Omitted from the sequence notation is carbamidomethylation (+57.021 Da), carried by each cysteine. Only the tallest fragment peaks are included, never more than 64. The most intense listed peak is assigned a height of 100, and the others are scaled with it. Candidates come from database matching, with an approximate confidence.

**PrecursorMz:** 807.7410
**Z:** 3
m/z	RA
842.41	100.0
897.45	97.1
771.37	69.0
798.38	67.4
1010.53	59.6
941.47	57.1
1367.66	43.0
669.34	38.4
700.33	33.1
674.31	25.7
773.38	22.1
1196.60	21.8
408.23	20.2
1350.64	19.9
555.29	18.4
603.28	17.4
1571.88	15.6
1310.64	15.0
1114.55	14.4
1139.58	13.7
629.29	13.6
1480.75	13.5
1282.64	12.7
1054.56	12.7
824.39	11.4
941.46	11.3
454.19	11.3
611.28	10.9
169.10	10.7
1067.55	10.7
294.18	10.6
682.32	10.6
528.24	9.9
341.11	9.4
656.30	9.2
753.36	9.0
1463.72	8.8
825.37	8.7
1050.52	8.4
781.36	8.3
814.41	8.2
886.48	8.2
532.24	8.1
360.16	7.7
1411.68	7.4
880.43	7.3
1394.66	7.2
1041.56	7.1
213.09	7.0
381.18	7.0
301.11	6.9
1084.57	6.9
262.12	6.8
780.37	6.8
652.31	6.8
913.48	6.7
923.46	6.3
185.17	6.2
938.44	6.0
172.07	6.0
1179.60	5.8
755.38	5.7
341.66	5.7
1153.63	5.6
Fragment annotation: y2 +FK 294.18; y3 +N 408.23; y4 +F 555.29; y5 +N 669.34; y6 +E 798.38; y7 +V 897.45; y8 +I 1010.53; y9 +E 1139.58; y10 +G 1196.60; y11 +N 1310.64; y12 +G 1367.66; y13 +L 1480.75; b2 +PA 169.10; b4 +PD 381.18; b5 +F 528.24; b6 +T 629.29; b7 +A 700.33; b8 +A 771.37; b9 +A 842.41; b10 +V 941.47; b11 +L 1054.56; b14 +GNG 1282.64; b15 +E 1411.68; y5-17 652.31; y6-18 780.37; y6-17 781.36; y7-17 880.43; y12-17 1350.64; y13-17 1463.72; b6-18 611.28; b7-18 682.32; b8-18 753.36; b9-18 824.39; b10-18 923.46; b15-17 1394.66; a9 814.41; a10 913.48; int(GN) 172.07; int(PD) 213.09; int(NF) 262.12; int(NGE) 301.11; int(PDF) 360.16; int(PDFTA) 532.24; int(PDFTAA) 603.28
Hits:
- PAPDFTAAAVLGNGEIVENFNFK	99%
PTMs: none
Backbone bonds with an ion: 19 of 22
Measured neutral mass: 2420.201 Da

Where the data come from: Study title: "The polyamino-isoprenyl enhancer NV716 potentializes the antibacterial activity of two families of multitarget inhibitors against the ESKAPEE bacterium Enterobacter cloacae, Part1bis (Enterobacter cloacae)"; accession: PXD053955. This one is from Enterobacter cloacae. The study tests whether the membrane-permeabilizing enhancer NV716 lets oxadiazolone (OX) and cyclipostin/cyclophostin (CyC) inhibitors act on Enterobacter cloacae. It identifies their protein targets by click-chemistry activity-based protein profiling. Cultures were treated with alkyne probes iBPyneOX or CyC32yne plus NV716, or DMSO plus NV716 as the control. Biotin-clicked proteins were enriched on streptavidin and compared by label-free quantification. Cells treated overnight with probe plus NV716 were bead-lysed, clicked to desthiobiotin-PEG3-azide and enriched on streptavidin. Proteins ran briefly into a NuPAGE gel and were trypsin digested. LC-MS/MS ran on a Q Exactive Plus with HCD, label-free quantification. Sample details: strain: ATCC 23355; material: cell lysate; extract: streptavidin enrichment of click-labelled proteins. enzyme=trypsin. Mass spectrometer used: Q Exactive Plus. Fragment m/z values are singly charged equivalents where a charge could be assigned, and as recorded otherwise.